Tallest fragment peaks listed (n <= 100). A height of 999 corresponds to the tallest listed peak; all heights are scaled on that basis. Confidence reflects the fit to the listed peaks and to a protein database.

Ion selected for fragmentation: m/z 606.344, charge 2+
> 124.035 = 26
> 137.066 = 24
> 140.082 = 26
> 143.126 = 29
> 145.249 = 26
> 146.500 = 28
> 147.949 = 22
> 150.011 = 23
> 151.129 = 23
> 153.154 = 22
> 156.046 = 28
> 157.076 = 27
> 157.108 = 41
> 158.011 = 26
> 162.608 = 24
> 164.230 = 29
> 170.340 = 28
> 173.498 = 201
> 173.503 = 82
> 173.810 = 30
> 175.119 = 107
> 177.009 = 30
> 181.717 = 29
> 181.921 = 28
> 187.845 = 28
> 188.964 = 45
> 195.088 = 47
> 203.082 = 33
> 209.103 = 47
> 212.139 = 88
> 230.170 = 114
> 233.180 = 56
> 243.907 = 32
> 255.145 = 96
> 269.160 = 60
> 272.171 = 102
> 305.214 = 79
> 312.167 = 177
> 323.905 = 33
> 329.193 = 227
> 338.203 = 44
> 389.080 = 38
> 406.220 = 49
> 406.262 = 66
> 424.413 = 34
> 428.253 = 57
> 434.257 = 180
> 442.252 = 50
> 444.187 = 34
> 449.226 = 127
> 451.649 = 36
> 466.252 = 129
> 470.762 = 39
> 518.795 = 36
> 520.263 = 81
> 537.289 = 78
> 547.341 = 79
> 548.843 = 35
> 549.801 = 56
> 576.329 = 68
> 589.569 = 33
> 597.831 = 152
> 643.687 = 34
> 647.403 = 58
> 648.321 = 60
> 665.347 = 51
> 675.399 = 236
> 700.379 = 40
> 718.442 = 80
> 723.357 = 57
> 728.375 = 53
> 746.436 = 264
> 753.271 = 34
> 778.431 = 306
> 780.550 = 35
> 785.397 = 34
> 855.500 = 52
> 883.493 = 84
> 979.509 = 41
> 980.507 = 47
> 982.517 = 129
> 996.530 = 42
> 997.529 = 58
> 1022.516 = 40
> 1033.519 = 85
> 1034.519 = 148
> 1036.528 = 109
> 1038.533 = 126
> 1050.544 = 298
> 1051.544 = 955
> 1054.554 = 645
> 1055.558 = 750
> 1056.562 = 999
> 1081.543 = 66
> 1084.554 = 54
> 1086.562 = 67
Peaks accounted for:
- y(1) +R, 175.12
- y(2) +P, 272.17
- y(3) +G, 329.19
- y(4) +H, 466.25
- y(5) +A, 537.29
- y(6) +Q, 665.35
- y(7) +I, 778.43
- b(1) +(tmtpro)-E, 434.26
- b(2) +I, 547.34
- b(3) +Q, 675.40
- b(4) +A, 746.44
- b(5) +H, 883.49
- b(5)++, 442.25
- b(6)++ +G, 470.76
- y(1)-H2O, 157.11
- y(2)-NH3, 255.15
- y(3)-NH3, 312.17
- y(4)-NH3, 449.23
- y(5)-NH3, 520.26
- y(6)-NH3, 648.32
- a(1), 406.26
- a(3), 647.40
- a(4), 718.44
- a(5), 855.50
- p-NH3++, 597.83
- tag ion, 305.21
Rank 1: (tmtpro)-EIQAHGPR, near certain, 99%
Intensity explained: 30%

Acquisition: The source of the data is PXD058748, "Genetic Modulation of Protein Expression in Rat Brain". The biological source of the sample is Rattus norvegicus. Recorded for this sample: material: whole brain. Proteolysis was carried out with trypsin. Spectra were acquired by HCD fragmentation; the instrument was Orbitrap Fusion.